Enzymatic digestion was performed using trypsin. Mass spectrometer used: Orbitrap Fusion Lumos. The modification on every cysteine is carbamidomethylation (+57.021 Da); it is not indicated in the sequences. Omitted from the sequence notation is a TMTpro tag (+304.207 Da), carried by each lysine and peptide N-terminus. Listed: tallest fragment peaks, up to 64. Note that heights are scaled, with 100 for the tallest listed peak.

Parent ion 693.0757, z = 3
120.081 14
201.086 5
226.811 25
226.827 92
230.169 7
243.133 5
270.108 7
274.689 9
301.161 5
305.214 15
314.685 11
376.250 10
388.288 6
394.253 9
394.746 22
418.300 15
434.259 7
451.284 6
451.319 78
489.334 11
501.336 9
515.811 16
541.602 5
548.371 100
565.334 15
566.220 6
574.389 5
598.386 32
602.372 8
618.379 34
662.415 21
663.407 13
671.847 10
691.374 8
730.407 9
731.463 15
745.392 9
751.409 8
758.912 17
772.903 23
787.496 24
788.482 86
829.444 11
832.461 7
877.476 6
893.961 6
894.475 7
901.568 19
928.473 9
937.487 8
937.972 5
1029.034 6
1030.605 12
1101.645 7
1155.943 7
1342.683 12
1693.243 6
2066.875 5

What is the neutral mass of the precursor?
2076.205 Da, found by subtracting 1.00728 from the m/z and multiplying the difference by 3.

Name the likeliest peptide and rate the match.
ALQ[Deamidated]LGIEASNINPK 0.99

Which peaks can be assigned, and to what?
201.086 [internal EA]; 243.133 [internal LQ[Deamidated]]; 274.689 [y2²⁺]; 305.214 [tag ion]; 376.250 [b1]; 451.319 [y1]; 489.334 [b2]; 548.371 [y2]; 618.379 [b3]; 662.415 [y3]; 731.463 [b4]; 788.482 [b5]; 901.568 [b6]; 1030.605 [b7]; 1101.645 [b8]

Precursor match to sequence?
The calculated m/z is 693.0765, so the error is -1.1 ppm.

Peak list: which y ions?
y1, y2 and y3.

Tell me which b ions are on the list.
b1, b2, b3, b4, b5, b6, b7 and b8.